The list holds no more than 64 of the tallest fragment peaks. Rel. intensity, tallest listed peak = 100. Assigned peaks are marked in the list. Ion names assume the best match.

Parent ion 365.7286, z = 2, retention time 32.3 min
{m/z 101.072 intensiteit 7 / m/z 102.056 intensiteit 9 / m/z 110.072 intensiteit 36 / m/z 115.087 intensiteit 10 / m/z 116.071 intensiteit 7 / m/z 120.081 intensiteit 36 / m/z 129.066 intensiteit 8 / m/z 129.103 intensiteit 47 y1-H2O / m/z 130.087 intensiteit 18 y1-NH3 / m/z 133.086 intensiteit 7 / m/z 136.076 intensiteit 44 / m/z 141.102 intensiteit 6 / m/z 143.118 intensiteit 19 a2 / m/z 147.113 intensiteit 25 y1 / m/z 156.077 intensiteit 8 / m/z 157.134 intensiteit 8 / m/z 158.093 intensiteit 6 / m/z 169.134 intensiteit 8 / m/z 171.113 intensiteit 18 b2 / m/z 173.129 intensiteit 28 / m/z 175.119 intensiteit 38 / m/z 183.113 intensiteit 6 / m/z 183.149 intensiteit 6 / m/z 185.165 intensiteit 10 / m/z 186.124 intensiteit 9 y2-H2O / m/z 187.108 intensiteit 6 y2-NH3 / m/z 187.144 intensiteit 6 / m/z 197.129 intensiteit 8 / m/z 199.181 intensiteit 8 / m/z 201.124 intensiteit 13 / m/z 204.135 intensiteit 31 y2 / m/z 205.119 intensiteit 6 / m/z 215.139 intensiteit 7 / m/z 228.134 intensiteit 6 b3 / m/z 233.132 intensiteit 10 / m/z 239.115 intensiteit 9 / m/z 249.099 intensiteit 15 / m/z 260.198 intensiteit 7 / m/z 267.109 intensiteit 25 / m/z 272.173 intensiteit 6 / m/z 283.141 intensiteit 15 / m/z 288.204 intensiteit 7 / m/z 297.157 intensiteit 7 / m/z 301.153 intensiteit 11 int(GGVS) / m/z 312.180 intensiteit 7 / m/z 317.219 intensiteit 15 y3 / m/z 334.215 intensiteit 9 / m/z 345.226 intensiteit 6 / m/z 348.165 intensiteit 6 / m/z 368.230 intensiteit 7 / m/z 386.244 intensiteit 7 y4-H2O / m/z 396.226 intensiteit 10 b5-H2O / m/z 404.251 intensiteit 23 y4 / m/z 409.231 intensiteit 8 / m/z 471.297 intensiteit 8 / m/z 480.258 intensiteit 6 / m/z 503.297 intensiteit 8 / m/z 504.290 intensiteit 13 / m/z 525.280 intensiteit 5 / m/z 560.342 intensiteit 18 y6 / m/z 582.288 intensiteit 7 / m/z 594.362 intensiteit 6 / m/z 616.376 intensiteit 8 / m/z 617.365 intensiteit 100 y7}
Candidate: IGGVSIGK - confident
Chemical formula: C32H59N9O10
Precursor mass error: +5.7 ppm
Bonds covered: 7 of 7
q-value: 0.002
Order not shown by the fragments: none

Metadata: Digestion was done with trypsin. Measured on Q Exactive (HCD).